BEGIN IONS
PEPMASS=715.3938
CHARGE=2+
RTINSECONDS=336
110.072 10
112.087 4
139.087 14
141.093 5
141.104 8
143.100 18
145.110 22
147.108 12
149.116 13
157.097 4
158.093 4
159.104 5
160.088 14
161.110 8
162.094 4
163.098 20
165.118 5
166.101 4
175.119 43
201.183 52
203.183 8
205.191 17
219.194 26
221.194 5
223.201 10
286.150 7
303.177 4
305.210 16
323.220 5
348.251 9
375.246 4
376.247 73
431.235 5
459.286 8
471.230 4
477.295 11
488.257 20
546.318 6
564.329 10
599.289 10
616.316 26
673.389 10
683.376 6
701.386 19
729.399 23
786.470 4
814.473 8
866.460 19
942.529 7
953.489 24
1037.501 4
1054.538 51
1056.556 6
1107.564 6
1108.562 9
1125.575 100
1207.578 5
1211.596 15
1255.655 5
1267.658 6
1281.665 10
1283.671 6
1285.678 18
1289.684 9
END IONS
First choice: [iTRAQ8plex]-ATSHIQGGAQR (prob. 0.99)
Modifications: an iTRAQ 8-plex tag on the N-terminus; Chemical formula: C52[13C]7H100N21[15N]O19; Intensity explained: 47%; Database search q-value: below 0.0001; Neutral mass: 1428.773 Da
Peaks accounted for: H immonium = 110.072 | R-NH3 immonium = 112.087 | y1-NH3+ = 158.093 | y1+ = 175.119 | y2-NH3+ = 286.150 | y2+ = 303.177 | whole tag = 305.210 | a1+ = 348.251 | b1+ = 376.247 | y4+ = 431.235 | b2-H2O+ = 459.286 | y5-NH3+ = 471.230 | b2+ = 477.295 | y5+ = 488.257 | b3-H2O+ = 546.318 | b3+ = 564.329 | y6-NH3+ = 599.289 | y6+ = 616.316 | a4+ = 673.389 | b4-H2O+ = 683.376 | b4+ = 701.386 | y7+ = 729.399 | b5+ = 814.473 | y8+ = 866.460 | b6+ = 942.529 | y9+ = 953.489 | y10+ = 1054.538

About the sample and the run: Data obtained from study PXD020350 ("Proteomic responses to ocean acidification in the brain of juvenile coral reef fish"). Biological source: Acanthochromis polyacanthus. The study examines how elevated CO2 (short-term, long-term developmental and inter-generational exposure) affects the brain proteome of 5-week-old juvenile spiny damselfish whose parents were either behaviourally sensitive or tolerant to elevated CO2. Pools of three brains per treatment and parental phenotype were labelled with iTRAQ 8-plex, giving two experiments (two family lines) each mixing four CO2 treatments for two parental phenotypes. Recorded for this sample: material: whole brain; time: juvenile, 5 weeks old; extract: protein, tryptic peptides, SCX fractionated; mixed channels: control and elevated CO2 (short-term, long-term, inter-generational) for sensitive and tolerant parental phenotypes. Proteolysis: trypsin. Data acquired on Q Exactive HF.